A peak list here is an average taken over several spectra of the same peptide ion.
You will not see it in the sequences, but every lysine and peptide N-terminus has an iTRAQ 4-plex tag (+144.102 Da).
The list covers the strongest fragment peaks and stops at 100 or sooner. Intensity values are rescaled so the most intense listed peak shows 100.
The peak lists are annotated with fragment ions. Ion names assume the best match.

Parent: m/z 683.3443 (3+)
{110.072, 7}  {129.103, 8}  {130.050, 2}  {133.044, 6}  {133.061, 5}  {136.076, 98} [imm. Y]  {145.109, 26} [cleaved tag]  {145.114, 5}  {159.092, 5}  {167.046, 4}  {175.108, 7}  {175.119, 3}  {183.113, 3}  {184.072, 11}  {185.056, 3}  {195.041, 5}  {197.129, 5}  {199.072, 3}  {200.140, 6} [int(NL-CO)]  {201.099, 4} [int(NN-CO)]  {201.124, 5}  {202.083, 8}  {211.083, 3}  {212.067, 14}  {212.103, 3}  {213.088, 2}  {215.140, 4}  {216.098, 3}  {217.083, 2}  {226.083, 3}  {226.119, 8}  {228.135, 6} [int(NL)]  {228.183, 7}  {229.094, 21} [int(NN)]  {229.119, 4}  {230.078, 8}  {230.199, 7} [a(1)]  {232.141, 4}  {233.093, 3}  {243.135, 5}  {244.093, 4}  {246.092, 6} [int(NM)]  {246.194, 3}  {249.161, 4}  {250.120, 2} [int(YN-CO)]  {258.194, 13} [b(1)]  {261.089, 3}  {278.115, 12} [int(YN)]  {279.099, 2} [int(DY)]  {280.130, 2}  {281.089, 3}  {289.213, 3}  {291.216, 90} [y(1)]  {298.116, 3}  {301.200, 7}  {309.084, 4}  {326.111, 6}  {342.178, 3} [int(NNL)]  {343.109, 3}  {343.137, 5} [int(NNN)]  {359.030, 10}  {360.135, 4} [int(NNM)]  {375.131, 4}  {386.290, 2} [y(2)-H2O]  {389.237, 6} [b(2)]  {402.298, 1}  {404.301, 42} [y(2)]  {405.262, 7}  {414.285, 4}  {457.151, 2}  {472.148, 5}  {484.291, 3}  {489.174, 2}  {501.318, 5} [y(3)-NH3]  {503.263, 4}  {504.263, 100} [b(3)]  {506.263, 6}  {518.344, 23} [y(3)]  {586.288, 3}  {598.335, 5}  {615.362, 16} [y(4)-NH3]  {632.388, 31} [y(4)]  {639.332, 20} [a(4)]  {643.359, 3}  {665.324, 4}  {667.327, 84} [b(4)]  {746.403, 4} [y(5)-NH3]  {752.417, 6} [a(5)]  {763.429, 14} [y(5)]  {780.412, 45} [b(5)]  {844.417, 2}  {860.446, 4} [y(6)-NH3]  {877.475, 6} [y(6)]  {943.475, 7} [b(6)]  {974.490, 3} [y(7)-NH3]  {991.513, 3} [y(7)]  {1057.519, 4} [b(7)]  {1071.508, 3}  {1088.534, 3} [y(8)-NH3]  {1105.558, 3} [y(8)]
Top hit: IMDYIYNNNMNNLK [99%]
Chemical formula: C84[13C]6H142N22[15N]2O26S2; Monoisotopic mass: 2047.0111 Da; Share of listed intensity explained: 72%

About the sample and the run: The sample analysed here came from Plasmodium falciparum. Peptide fragmentation: HCD.